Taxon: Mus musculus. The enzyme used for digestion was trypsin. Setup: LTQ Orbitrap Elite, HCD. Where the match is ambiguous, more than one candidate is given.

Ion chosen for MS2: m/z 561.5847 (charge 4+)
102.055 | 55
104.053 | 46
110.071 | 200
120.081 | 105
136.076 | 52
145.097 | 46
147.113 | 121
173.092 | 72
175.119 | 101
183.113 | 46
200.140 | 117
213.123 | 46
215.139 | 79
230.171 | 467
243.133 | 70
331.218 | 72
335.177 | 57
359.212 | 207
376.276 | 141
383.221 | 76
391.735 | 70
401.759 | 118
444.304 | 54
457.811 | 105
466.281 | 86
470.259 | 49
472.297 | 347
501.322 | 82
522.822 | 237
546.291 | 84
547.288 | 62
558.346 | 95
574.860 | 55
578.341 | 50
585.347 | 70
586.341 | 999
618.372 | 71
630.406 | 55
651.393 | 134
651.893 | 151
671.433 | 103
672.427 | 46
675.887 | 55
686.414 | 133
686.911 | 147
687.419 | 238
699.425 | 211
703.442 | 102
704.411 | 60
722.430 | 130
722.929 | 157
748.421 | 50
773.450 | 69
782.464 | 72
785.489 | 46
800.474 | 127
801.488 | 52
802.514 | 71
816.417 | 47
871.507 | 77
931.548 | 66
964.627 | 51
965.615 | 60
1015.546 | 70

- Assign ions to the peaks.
  376.276 (y1+ +K[TMT6plex]) | 703.442 (y5+) | 802.514 (y6+ +V) | 401.759 (y6++) | 931.548 (y7+ +E) | 466.281 (y7++) | 522.822 (y8++ +I) | 801.488 (y11++ +AK[TMT6plex]E) | 558.346 (y12+++ +A) | 243.133 (b2+ +EL) | 470.259 (b4+ +NI) | 686.414 (y5-NH3+) | 785.489 (y6-NH3+) | 578.341 (y9-H2O++) | 102.055 (a1+) | 215.139 (a2+) | 230.171 (cleaved tag)

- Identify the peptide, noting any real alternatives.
  ELNITAAK[TMT6plex]EIEVGGGRK[TMT6plex] (confident, 99%)

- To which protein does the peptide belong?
  Small ribosomal subunit protein eS7 (Rps7, P62082), residues 42 to 58.

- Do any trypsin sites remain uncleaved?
  2 missed, following K8 and R16.